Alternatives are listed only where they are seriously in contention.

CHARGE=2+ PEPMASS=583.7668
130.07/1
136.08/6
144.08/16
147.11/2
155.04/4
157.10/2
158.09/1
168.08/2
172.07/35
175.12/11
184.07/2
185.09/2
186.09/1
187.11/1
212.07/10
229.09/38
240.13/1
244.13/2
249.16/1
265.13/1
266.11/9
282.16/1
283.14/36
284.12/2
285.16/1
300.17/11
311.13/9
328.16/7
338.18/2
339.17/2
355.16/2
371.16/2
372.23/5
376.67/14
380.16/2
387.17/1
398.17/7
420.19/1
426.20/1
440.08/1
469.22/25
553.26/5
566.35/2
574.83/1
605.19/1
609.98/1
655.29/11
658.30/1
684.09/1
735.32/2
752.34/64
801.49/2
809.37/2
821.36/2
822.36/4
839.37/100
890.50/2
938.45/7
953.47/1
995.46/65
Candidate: [Carbamyl]-QGVSPADMYR (confidence 70%)
Precursor neutral mass: 1165.519 Da
Peak identities: imm. Y at 136.08, a1 at 144.08, GV internal at 157.10, y1-NH3 at 158.09, b1 at 172.07, y1 at 175.12, SP internal at 185.09, VS internal at 187.11, b2-NH3 at 212.07, b2 at 229.09, GVS internal at 244.13, PAD internal at 284.12, a3 at 300.17, b3-NH3 at 311.13, b3 at 328.16, y2 at 338.18, SPAD internal at 371.16, y6++ at 376.67, b4-NH3 at 398.17, y7++ at 420.19, y3 at 469.22, y5 at 655.29, y6-NH3 at 735.32, y6 at 752.34, y7-H2O at 821.36, y7 at 839.37, y8 at 938.45, y9 at 995.46

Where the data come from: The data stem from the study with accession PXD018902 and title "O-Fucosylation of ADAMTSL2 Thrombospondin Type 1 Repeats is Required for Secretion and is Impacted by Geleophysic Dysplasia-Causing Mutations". The sample originates from Mus musculus. The sample: strain: HEK293T (expression host); material: purified recombinant ADAMTSL2-Myc-6xHis protein. Proteins were cut into peptides with trypsin. Run on Q Exactive, fragmented with HCD.